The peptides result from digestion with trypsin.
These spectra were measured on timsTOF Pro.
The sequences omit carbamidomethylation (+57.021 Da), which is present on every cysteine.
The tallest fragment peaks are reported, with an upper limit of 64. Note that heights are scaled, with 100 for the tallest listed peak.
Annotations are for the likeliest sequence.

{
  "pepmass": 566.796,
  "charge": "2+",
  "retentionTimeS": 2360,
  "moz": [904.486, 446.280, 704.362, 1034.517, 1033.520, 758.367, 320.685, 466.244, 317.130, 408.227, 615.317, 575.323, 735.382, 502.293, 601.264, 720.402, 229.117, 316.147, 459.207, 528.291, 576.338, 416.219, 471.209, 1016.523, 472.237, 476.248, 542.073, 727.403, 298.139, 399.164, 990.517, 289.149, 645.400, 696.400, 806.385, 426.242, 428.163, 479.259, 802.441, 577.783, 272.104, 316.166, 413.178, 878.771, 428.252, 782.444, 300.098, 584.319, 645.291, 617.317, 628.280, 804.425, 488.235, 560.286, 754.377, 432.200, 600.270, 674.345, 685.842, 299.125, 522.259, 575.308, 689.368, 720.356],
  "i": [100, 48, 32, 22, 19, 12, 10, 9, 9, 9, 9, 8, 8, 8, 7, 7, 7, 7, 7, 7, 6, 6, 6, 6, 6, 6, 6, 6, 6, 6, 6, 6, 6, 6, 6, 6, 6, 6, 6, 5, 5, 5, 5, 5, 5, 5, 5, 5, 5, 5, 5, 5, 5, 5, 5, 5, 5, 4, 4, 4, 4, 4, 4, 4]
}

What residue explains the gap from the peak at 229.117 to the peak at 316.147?
The gap comes to 87.030. The residue that fits is serine (S), residue mass 87.032.

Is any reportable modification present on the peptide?
Yes, the following: deamidation on Q5.

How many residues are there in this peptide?
The peptide has 9 residues.

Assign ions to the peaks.
904.486: y7, 446.280: y3, 704.362: y5, 1034.517: y8 M+1, 1033.520: y8, 575.323: y4, 229.117: b2, 316.147: b3, 459.207: internal-ESIQ(deam), 298.139: b3-H2O

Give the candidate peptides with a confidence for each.
1. VESIQ(deam)EWLK, 99%

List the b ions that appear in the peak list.
b2 and b3.

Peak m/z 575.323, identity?
Peak m/z 575.323 -> y4: the last 4 residues (EWLK), charge 1+.